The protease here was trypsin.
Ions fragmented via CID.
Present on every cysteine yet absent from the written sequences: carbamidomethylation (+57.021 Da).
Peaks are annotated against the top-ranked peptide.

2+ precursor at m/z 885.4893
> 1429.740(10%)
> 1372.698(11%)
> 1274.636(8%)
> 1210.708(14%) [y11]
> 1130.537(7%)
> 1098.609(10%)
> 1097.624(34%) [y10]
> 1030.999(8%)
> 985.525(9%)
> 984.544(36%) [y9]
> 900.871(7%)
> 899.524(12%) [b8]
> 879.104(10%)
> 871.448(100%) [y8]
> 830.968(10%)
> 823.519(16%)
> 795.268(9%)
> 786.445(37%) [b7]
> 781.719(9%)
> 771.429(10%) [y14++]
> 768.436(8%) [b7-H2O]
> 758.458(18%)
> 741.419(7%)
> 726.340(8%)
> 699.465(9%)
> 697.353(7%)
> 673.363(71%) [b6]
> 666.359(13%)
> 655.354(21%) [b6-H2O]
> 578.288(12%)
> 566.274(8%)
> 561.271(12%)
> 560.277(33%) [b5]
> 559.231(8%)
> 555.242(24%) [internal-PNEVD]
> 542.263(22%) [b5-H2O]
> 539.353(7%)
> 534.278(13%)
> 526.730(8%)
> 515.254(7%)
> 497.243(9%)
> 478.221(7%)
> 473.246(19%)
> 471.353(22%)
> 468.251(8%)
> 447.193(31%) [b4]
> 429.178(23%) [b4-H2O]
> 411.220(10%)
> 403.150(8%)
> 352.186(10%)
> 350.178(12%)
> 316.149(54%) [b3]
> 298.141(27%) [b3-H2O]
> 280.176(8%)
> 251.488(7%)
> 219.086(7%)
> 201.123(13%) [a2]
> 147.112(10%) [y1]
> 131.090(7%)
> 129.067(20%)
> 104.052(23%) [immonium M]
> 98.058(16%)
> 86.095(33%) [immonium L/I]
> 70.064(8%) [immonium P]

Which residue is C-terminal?
K = lysine.

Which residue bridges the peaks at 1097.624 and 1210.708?
The peaks are 113.084 apart, matching leucine or isoleucine (L/I) with residue mass 113.084.

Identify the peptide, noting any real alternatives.
DLSMILLLPNEVDGLK
Probability correct: 99%

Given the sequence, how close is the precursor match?
By calculation the m/z is 885.4895, which means an error of -0.2 ppm.

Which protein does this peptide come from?
Serpin domain-containing protein (LOC100051301, F6WFZ5), residues 239 to 254.